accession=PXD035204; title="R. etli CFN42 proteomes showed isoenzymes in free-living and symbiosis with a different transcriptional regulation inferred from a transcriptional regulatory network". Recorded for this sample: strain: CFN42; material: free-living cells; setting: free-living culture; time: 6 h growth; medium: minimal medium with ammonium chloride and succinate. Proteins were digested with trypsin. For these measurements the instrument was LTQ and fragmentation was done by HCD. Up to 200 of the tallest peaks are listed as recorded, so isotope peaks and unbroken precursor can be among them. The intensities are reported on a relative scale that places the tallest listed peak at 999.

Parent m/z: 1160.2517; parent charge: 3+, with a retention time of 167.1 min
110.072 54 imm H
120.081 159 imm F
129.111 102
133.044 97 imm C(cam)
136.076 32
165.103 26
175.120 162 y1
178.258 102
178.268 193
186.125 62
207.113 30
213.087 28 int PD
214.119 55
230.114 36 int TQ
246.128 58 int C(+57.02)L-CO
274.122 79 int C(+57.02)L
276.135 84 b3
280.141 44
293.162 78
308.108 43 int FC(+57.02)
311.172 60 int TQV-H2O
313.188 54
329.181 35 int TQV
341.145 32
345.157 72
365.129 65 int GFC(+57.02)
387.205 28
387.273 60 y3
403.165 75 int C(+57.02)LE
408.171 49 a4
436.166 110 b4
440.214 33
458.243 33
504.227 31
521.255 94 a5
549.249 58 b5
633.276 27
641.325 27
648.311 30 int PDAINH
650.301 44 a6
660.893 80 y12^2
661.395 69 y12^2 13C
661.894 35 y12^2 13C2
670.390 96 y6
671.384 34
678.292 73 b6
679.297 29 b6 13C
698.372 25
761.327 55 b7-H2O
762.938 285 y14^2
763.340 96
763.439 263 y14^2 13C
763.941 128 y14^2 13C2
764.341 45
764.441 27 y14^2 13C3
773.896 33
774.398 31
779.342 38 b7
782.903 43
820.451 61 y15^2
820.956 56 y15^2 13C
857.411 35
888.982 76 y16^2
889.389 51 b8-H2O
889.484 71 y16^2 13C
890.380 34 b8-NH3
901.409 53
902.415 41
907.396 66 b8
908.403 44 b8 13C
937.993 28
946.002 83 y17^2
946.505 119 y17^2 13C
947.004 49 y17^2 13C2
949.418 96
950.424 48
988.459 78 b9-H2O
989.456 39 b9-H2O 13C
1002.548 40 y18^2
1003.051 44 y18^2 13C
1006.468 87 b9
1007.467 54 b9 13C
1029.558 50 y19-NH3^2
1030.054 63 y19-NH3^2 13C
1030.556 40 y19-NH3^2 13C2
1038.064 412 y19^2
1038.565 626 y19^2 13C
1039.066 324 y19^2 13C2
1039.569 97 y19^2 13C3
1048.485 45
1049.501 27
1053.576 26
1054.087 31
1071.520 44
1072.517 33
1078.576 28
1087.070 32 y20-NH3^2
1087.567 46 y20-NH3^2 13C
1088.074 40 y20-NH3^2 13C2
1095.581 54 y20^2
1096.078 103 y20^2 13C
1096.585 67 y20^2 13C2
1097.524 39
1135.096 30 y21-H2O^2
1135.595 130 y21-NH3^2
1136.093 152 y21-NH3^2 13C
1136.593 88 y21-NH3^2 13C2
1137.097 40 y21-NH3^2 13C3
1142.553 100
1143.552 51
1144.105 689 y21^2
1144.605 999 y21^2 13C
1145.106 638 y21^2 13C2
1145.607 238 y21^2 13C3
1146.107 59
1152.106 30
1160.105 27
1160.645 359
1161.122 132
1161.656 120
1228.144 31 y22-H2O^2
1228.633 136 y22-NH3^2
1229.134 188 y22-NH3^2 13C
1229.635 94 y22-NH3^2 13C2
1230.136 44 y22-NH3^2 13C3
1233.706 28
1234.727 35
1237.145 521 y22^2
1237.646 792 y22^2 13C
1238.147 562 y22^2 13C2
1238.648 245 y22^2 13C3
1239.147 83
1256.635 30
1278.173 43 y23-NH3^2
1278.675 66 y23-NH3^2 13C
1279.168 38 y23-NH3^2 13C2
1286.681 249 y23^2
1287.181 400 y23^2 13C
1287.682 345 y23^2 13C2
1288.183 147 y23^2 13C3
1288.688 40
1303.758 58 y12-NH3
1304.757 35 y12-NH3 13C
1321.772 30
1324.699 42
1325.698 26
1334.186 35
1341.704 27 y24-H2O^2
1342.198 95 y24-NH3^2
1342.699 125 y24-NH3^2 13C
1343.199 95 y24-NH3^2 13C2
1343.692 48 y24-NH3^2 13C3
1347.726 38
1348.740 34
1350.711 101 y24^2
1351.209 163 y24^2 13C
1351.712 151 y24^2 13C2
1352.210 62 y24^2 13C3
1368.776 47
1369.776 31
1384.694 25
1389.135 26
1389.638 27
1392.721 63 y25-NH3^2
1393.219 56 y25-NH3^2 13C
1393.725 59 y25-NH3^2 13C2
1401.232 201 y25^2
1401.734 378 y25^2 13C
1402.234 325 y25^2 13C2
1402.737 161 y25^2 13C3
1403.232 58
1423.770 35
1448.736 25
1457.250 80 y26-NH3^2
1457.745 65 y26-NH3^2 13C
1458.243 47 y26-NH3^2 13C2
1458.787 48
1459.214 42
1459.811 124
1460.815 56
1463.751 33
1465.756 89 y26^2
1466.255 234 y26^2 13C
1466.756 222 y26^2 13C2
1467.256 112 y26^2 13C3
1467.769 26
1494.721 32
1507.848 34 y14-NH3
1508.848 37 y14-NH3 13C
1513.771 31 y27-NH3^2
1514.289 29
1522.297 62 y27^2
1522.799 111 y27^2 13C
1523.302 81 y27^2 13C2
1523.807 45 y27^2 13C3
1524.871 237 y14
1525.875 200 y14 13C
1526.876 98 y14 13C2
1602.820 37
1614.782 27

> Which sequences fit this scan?
AGFC(+57.02)LETQVWPDAINHDGFPNAVLRPGEVLR (secure, 99%)

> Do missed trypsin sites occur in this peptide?
No.

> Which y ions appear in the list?
y1, y3, y6, y12, y14, y15, y16, y17, y18, y19, y20, y21, y22, y23, y24, y25, y26 and y27.

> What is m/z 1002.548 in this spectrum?
m/z 1002.548, ion y18^2, the last 18 residues (INHDGFPNAVLRPGEVLR), charge 2+.

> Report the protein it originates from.
Aldose 1-epimerase (galM, Q2K308), residues 300 to 330.